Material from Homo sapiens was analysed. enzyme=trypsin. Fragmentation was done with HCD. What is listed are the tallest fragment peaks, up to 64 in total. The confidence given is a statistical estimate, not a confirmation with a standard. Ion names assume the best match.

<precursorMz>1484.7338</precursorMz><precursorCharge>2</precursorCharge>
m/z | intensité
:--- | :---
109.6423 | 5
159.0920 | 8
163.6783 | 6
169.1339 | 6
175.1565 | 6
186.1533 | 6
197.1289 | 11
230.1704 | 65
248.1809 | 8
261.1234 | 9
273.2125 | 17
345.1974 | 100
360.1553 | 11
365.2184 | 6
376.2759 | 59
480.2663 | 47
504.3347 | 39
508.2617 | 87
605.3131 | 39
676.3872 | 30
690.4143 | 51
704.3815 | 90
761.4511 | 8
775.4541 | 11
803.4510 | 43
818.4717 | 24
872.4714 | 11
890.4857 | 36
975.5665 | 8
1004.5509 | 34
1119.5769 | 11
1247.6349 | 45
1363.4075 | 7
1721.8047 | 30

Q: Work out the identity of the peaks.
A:
y1+	376.28
y2+	504.33
y3+	690.41
y4+	761.45
y5+	818.47
y6+	1004.55
y7+	1119.58
y12+	1721.80
b1+	345.20
b2+	508.26
b3+	605.31
b4+	704.38
b5+	803.45
b6+	890.49
b9+	1247.63
b6-H2O+	872.47
a2+	480.27
a4+	676.39
a5+	775.45
int(PV-CO)	169.13
int(PV)	197.13
int(YP)	261.12
int(DPF)	360.16
imm. W	159.09
cleaved tag	230.17

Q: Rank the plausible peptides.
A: [TMT6plex]-DYPVVSIEDPFDQDDWGAWQK[TMT6plex]
Posterior probability: 99%
Other candidates: none

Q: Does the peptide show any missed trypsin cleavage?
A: No missed cleavages.

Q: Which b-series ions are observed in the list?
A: b1, b2, b3, b4, b5, b6 and b9.

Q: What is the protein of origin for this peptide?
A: Alpha-enolase (ENO1, P06733), residues 286 to 306.

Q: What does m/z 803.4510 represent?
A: m/z 803.4510 = b5+; the first 5 residues (DYPVV), charge 1+.